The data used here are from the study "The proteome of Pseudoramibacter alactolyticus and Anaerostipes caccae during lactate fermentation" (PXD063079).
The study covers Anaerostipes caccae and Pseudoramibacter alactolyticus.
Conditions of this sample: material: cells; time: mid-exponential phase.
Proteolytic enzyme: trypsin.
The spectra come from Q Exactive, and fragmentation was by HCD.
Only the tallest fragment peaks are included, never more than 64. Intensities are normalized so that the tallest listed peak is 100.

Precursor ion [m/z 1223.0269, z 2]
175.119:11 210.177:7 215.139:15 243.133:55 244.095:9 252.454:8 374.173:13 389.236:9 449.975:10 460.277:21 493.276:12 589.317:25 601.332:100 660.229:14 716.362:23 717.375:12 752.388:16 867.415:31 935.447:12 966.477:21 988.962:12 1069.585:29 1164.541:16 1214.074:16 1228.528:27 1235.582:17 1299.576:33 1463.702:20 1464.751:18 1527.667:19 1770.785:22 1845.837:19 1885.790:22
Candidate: IEMWDNEDLADM(+15.99)VDYEALEK (very high)
Elemental formula: C105H157N23O40S2; Monoisotopic mass: 2444.0400 Da; Backbone bonds with an ion: 13 of 19; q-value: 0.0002; Source protein: Pyruvate:ferredoxin oxidoreductase (nifJ, B0MBA7); Organism: Anaerostipes caccae; Order taken from the database: I1-E2, N6-E7, D8-L9, D11-M12, L18-K20
Identified fragments: y3 (389.236), y4 (460.277), y5 (589.317), y6 (752.388), y7 (867.415), y8 (966.477), y10 (1228.528), y11 (1299.576), y13 (1527.667), y15 (1770.785), y16 (1885.790), b2 (243.133), b3 (374.173), y10-CH4SO (1164.541), y11-CH4SO (1235.582), a2 (215.139)